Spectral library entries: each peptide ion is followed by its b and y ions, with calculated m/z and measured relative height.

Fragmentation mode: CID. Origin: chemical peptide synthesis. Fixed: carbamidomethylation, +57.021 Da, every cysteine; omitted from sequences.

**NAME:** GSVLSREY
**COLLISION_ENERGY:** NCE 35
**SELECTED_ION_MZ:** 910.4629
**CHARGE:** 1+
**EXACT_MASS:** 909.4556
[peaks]
853.441 | 3 "y7"
766.409 | 12 "y6"
729.389 | 100 "b7"
667.341 | 16 "y5"
600.346 | 80 "b6"
554.257 | 11 "y4"
467.225 | 7 "y3"
444.245 | 6 "b5"
357.213 | 8 "b4"
311.124 | 4 "y2"
END

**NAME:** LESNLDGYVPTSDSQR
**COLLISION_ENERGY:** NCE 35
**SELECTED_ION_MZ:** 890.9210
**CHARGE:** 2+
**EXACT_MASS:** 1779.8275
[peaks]
1337.633 | 1 "y12"
1224.549 | 11 "y11"
1109.522 | 13 "y10"
1052.501 | 3 "y9"
991.473 | 28 "b9"
790.369 | 100 "y7"
769.858 | 3 "y14^2"
693.316 | 2 "y6"
672.320 | 5 "b6"
592.269 | 3 "y5"
557.293 | 2 "b5"
505.237 | 2 "y4"
390.210 | 4 "y3"
END

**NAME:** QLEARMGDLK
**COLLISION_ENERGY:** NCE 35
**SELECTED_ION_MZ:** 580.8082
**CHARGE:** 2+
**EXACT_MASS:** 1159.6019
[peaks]
1032.551 | 2 "y9"
1014.504 | 9 "b9"
919.467 | 7 "y8"
901.420 | 100 "b8"
790.424 | 5 "y7"
719.387 | 2 "y6"
598.331 | 1 "b5"
563.286 | 17 "y5"
516.779 | 1 "y9^2"
507.755 | 5 "b9^2"
460.237 | 1 "y8^2"
442.230 | 2 "b4"
432.245 | 1 "y4"
395.716 | 2 "y7^2"
375.224 | 2 "y3"
371.193 | 2 "b3"
260.197 | 69 "y2"
242.150 | 10 "b2"
END

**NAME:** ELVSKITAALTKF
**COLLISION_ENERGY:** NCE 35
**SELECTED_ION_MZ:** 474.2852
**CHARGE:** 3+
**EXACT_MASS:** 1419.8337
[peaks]
913.535 | 3 "b9"
771.461 | 1 "b7"
751.435 | 7 "y7"
670.413 | 9 "b6"
650.387 | 35 "y6"
646.403 | 12 "y12^2"
628.385 | 46 "b12^2"
589.861 | 77 "y11^2"
579.350 | 54 "y5"
564.337 | 4 "b11^2"
557.329 | 3 "b5"
540.327 | 62 "y10^2"
513.813 | 7 "b10^2"
508.313 | 100 "y4"
496.811 | 14 "y9^2"
457.271 | 55 "b9^2"
432.763 | 9 "y8^2"
429.234 | 12 "b4"
421.753 | 7 "b8^2"
395.229 | 90 "y3"
386.234 | 6 "b7^2"
376.221 | 23 "y7^2"
342.202 | 6 "b3"
335.710 | 1 "b6^2"
325.697 | 28 "y6^2"
294.181 | 14 "y2"
290.179 | 39 "y5^2"
279.168 | 1 "b5^2"
254.660 | 29 "y4^2"
243.134 | 7 "b2"
166.086 | 45 "y1"
END

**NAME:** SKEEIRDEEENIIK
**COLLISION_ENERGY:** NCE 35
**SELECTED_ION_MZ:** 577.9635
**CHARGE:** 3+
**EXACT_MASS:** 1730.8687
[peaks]
874.452 | 1 "y7"
858.432 | 1 "b7"
793.389 | 7 "b13^2"
758.878 | 100 "y12^2"
745.409 | 2 "y6"
743.405 | 6 "b6"
736.847 | 14 "b12^2"
694.357 | 19 "y11^2"
680.305 | 11 "b11^2"
629.836 | 22 "y10^2"
623.283 | 3 "b10^2"
616.366 | 4 "y5"
587.304 | 2 "b5"
558.762 | 17 "b9^2"
495.243 | 2 "y8^2"
494.241 | 3 "b8^2"
487.324 | 5 "y4"
474.219 | 4 "b4"
437.729 | 2 "y7^2"
429.719 | 3 "b7^2"
372.206 | 2 "b6^2"
345.177 | 3 "b3"
260.197 | 1 "y2"
216.134 | 4 "b2"
END

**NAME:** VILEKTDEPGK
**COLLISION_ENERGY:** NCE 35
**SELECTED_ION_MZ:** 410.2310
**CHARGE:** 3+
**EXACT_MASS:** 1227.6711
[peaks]
565.309 | 7 "y10^2"
508.767 | 100 "y9^2"
452.225 | 2 "y8^2"
301.187 | 1 "y3"
213.160 | 10 "b2"
END

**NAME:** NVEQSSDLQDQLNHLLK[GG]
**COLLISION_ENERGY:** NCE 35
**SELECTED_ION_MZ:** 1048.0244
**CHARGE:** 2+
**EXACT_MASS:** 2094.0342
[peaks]
1834.893 | 100 "b16"
1752.887 | 4 "y14"
1721.809 | 24 "b15"
1624.829 | 41 "y13"
1608.725 | 15 "b14"
1537.797 | 31 "y12"
1471.666 | 16 "b13"
1450.765 | 24 "y11"
1357.623 | 8 "b12"
1335.738 | 53 "y10"
1244.539 | 11 "b11"
1222.654 | 41 "y9"
1116.480 | 18 "b10"
1094.595 | 57 "y8"
1001.453 | 35 "b9"
991.003 | 79 "y16^2"
979.568 | 45 "y7"
941.469 | 68 "y15^2"
917.950 | 33 "b16^2"
876.947 | 17 "y14^2"
873.395 | 21 "b8"
861.408 | 12 "b15^2"
851.510 | 36 "y6"
812.918 | 16 "y13^2"
804.866 | 6 "b14^2"
769.402 | 6 "y12^2"
760.311 | 22 "b7"
738.426 | 31 "y5"
725.886 | 8 "y11^2"
668.373 | 3 "y10^2"
645.284 | 5 "b6"
624.383 | 29 "y4"
558.252 | 10 "b5"
547.801 | 3 "y8^2"
487.324 | 8 "y3"
471.220 | 14 "b4"
374.240 | 16 "y2"
343.161 | 7 "b3"
END

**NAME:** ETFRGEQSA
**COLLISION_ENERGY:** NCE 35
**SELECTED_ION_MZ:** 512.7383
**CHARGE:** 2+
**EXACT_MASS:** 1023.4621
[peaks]
848.390 | 57 "b7"
794.379 | 17 "y7"
720.331 | 21 "b6"
647.311 | 14 "y6"
591.289 | 2 "b5"
534.267 | 10 "b4"
491.210 | 21 "y5"
468.215 | 100 "b8^2"
448.217 | 5 "y8^2"
424.698 | 14 "b7^2"
397.693 | 7 "y7^2"
305.146 | 29 "y3"
231.098 | 5 "b2"
177.087 | 55 "y2"
END

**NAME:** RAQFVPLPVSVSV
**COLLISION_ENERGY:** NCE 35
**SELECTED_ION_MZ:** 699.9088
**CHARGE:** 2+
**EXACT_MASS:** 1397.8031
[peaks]
1194.699 | 15 "b11"
1095.631 | 8 "b10"
1008.599 | 31 "b9"
896.545 | 4 "y9"
812.478 | 65 "b7"
797.477 | 58 "y8"
641.369 | 100 "b12^2"
602.341 | 75 "b5"
597.853 | 21 "b11^2"
587.340 | 40 "y6"
548.319 | 19 "b10^2"
504.803 | 17 "b9^2"
503.272 | 6 "b4"
455.269 | 10 "b8^2"
406.742 | 6 "b7^2"
391.219 | 6 "y4"
205.118 | 2 "y2"
END

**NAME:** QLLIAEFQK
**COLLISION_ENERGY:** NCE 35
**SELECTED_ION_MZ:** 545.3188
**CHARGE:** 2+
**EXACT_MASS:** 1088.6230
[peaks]
943.525 | 2 "b8"
848.488 | 25 "y7"
735.404 | 30 "y6"
668.398 | 1 "b6"
622.320 | 100 "y5"
551.282 | 15 "y4"
468.318 | 5 "b4"
424.747 | 9 "y7^2"
422.240 | 11 "y3"
368.205 | 2 "y6^2"
355.234 | 11 "b3"
275.171 | 1 "y2"
242.150 | 7 "b2"
END

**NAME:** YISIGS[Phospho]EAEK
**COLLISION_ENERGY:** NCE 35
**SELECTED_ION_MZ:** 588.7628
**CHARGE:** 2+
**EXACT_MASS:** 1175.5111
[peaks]
1030.413 | 2 "b9"
901.370 | 32 "b8"
900.371 | 100 "y8"
813.339 | 8 "y7"
701.291 | 3 "b6"
700.255 | 20 "y6"
643.233 | 3 "y5"
534.292 | 3 "b5"
507.231 | 3 "y9^2"
477.271 | 3 "b4"
476.235 | 5 "y4"
364.187 | 7 "b3"
347.193 | 4 "y3"
277.155 | 30 "b2"
276.155 | 2 "y2"
END

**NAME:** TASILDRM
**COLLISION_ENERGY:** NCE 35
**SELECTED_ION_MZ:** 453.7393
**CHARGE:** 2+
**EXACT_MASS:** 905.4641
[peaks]
805.424 | 1 "y7"
757.420 | 16 "b7"
734.387 | 100 "y6"
647.354 | 18 "y5"
601.319 | 2 "b6"
534.270 | 74 "y4"
486.292 | 10 "b5"
421.186 | 34 "y3"
403.215 | 2 "y7^2"
379.214 | 11 "b7^2"
373.208 | 12 "b4"
367.697 | 11 "y6^2"
306.159 | 4 "y2"
260.124 | 8 "b3"
173.092 | 36 "b2"
150.058 | 6 "y1"
END